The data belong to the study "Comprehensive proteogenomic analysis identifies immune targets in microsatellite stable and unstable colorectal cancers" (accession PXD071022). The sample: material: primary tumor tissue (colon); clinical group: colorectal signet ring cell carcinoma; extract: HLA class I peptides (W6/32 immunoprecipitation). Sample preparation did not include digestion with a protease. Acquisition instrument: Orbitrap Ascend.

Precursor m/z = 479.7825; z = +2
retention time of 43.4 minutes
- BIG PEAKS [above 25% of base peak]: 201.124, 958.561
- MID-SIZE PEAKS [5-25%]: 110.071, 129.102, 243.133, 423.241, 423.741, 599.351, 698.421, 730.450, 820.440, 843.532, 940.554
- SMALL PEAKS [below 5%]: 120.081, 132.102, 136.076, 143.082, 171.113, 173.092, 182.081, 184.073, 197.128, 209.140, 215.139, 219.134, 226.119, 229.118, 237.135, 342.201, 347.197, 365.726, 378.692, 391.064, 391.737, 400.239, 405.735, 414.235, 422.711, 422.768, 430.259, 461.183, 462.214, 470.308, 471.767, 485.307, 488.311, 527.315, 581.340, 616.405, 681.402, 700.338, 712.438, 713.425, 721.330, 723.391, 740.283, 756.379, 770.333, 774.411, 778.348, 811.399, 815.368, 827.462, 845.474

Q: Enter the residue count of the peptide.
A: Residue count: 8.

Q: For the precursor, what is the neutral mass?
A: In daltons, 957.550, from (m/z − 1.00728) × 2.

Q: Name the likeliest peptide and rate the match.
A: DLNKKVEL (prob. 99%)

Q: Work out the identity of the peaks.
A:
mz,ion
132.102,y1
488.311,y4
616.405,y5
730.450,y6
365.726,y6^2
843.532,y7
229.118,b2
599.351,b5
698.421,b6
827.462,b7
414.235,b7^2
243.133,y2-H2O
342.201,y3-H2O
712.438,y6-H2O
713.425,y6-NH3
581.340,b5-H2O
201.124,a2
958.561,precursor
470.308,int(NKKV)
485.307,int(KKVE)

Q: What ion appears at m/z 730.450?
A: The peak at m/z 730.450 is y6: the last 6 residues (NKKVEL), charge 1+.